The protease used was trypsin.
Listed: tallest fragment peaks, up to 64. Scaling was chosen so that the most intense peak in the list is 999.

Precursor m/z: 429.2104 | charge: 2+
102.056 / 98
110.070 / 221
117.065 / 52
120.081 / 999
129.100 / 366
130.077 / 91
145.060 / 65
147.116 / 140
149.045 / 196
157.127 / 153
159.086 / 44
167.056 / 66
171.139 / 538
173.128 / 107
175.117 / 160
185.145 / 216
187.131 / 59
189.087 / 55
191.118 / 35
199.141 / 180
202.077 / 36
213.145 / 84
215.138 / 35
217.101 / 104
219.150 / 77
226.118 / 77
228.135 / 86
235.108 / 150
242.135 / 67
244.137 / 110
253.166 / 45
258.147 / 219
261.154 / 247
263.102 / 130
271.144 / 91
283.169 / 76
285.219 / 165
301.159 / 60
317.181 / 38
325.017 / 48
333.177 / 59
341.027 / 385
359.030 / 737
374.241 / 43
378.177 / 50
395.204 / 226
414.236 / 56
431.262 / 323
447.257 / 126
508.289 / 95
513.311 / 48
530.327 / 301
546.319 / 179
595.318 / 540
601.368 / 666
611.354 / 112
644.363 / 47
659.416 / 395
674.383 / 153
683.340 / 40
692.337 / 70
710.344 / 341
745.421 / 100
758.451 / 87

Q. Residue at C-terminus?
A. R = arginine.

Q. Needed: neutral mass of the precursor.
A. Mass (neutral) 856.406 Da, computed as (m/z − 1.00728) × 2.

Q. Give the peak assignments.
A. 120.081: immonium F; 175.117: y1; 235.108: a2; 263.102: b2; 378.177: y3-NH3; 395.204: y3; 508.289: y4; 595.318: y5; 692.337: y6-H2O; 710.344: y6

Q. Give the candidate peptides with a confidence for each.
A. FDSIGYR
Certainty: very high

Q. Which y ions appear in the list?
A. y1, y3, y4, y5 and y6.

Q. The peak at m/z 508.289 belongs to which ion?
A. m/z 508.289 is identified as y4, representing the last 4 residues (IGYR), charge 1+.

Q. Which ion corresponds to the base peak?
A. The peak at m/z 120.081 belongs to immonium F, i.e. the immonium ion of phenylalanine.